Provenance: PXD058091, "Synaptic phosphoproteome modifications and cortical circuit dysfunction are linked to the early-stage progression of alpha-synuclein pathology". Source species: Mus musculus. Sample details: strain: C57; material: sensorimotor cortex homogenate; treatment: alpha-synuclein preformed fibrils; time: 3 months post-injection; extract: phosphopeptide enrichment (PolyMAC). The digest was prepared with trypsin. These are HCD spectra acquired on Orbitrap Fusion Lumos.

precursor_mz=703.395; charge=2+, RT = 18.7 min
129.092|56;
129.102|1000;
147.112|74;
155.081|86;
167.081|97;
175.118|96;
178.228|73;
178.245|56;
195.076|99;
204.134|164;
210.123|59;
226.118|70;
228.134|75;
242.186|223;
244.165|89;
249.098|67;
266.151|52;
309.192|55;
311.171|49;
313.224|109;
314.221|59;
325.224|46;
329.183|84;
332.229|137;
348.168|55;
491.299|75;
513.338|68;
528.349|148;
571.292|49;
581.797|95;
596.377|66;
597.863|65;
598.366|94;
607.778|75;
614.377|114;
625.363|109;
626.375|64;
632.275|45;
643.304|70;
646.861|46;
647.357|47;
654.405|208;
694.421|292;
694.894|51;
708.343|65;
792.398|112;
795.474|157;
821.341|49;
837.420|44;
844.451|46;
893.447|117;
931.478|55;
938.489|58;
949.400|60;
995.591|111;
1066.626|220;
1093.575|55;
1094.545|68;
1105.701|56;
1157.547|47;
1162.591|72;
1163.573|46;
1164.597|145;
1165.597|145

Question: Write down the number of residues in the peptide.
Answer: It has 13 residues.

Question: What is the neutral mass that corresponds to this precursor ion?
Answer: (m/z − 1.00728) × 2 = 1404.775 Da.

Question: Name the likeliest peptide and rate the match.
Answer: LKATVTPS(ph)PVKGK
Est. probability: 0.99
Other candidates: none

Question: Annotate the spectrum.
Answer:
129.102: y1-H2O
147.112: y1
204.134: y2
242.186: b2
313.224: b3
325.224: PVK internal
332.229: y3
513.338: b5
528.349: y5
596.377: b6-H2O
597.863: y12-H3PO4 2+
598.366: y12-H3PO4 2+ M+1
654.405: prec-H3PO4 2+
792.398: y7
795.474: y8-H3PO4
893.447: y8
995.591: y10-H3PO4
1066.626: y11-H3PO4
1164.597: y11
1165.597: y11 M+1

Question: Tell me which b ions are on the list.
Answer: b2, b3 and b5.

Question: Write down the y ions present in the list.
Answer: y1, y2, y3, y5, y7, y8 and y11.